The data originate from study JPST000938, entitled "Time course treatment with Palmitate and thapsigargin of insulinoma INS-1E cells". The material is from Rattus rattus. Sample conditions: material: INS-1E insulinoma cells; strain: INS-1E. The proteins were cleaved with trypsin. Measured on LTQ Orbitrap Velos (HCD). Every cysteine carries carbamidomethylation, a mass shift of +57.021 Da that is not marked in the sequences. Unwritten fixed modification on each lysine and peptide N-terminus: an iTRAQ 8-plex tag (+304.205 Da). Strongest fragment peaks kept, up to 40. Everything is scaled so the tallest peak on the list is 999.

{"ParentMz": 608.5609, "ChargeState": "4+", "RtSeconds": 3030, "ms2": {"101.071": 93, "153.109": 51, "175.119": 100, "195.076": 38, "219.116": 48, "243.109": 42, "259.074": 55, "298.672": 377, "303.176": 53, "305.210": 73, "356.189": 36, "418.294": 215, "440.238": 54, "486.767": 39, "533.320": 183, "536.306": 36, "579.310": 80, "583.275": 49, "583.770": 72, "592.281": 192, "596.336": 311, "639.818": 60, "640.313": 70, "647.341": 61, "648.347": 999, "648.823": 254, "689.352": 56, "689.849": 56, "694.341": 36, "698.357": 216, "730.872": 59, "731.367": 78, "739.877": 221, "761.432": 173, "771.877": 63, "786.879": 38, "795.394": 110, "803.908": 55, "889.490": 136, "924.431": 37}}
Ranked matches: {"IDDLQM[Oxidation]VLNQTEDHRQR": "99%"}
Monoisotopic mass: 2430.2228 Da | Mass error: -3.4 ppm | Matched intensity: 85% | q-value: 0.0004 | Source protein: V-type proton ATPase 116 kDa subunit a 1 (Atp6v0a1, P25286) | Residues: 265-281
Matched peaks: 175.119 = y1, 303.176 = y2, 596.336 = y4, 298.672 = y4++, 356.189 = y5++, 592.281 = y9++, 648.823 = y10++, 698.357 = y11++, 771.877 = y12++, 418.294 = b1, 533.320 = b2, 648.347 = b3, 761.432 = b4, 889.490 = b5, 579.310 = y4-NH3, 694.341 = y5-NH3, 924.431 = y7-NH3, 583.275 = y9-H2O++, 583.770 = y9-NH3++, 639.818 = y10-H2O++, 640.313 = y10-NH3++, 689.352 = y11-H2O++, 689.849 = y11-NH3++, 739.877 = y12-CH4SO++, 243.109 = internal-NQ, 101.071 = Q immonium, 305.210 = intact tag